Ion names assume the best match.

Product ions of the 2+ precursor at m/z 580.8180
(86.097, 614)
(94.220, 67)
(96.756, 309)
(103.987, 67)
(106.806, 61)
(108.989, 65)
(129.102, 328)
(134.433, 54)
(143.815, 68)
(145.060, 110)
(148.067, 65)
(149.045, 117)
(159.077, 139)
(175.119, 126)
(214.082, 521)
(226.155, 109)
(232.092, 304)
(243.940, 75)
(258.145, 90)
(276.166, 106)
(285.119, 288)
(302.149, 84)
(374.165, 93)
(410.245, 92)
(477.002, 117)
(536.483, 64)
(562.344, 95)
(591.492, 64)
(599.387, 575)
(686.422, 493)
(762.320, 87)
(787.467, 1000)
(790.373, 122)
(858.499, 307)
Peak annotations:
imm. L/I: 86.097
b_2: 145.060
int. SA: 159.077
y_1: 175.119
b_3-H2O: 214.082
b_3: 232.092
y_2: 276.166
b_4-H2O: 285.119
b_5: 374.165
y_5: 599.387
y_6: 686.422
y_7: 787.467
y_8: 858.499
Top candidate: SGSAATSPLITR
Estimated confidence: 0.99
Mods: none
Formula: C48H85N15O18
Precursor mass error: +1.5 ppm
Explained intensity: 68%
Protein: Cubilin (TRIADDRAFT_53561, B3RPJ1)
Precursor neutral mass: 1159.621 Da

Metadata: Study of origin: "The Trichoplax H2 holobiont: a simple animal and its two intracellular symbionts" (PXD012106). Sample organism: Trichoplax sp. H2. FASP digestion of pooled Trichoplax (10 or 30 animals), 0.8-3 ug peptide, nanoLC 75 cm C18 column with 460 min gradient, Q Exactive Plus. Sample conditions: material: whole animals. Peptides were produced with trypsin as the protease. Fragmented using HCD.